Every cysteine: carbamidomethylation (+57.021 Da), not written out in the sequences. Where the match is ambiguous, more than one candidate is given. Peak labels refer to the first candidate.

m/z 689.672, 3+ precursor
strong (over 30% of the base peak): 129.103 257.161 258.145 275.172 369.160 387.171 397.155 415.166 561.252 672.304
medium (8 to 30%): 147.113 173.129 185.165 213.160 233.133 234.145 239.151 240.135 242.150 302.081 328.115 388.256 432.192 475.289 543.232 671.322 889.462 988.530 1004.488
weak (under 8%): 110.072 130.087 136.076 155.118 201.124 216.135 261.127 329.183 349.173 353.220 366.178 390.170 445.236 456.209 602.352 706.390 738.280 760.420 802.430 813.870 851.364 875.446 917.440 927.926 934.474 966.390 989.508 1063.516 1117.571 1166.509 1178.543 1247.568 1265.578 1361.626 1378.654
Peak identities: 147.113 y1; 234.145 y2; 349.173 y3; 561.252 y5; 802.430 y7; 889.462 y8; 445.236 y8(2+); 1004.488 y9; 1247.568 y11; 1361.626 y12; 813.870 y14(2+); 927.926 y16(2+); 213.160 b2; 706.390 b6; 934.474 b8; 1063.516 b9; 1178.543 b10; 1265.578 b11; 1378.654 b12; 917.440 b16(2+); 129.103 y1-18; 130.087 y1-17; 216.135 y2-18; 185.165 a2; 328.115 int PDD; 366.178 int LDH; 456.209 int KPDD; 110.072 imm H
Suggested sequence: VLLDHQNNEN(deam)SIKPDDSK
Match confidence: secure, 99%
PTMs: deamidation on N10
Molecular formula: C86H139N25O34
Bonds covered: 13 of 17

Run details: This one is from Borreliella burgdorferi. Recorded for this sample: run type: fraction series; strain: B31-5A4; extract: total proteome, high pH reversed-phase fractionation; fraction: fraction 7.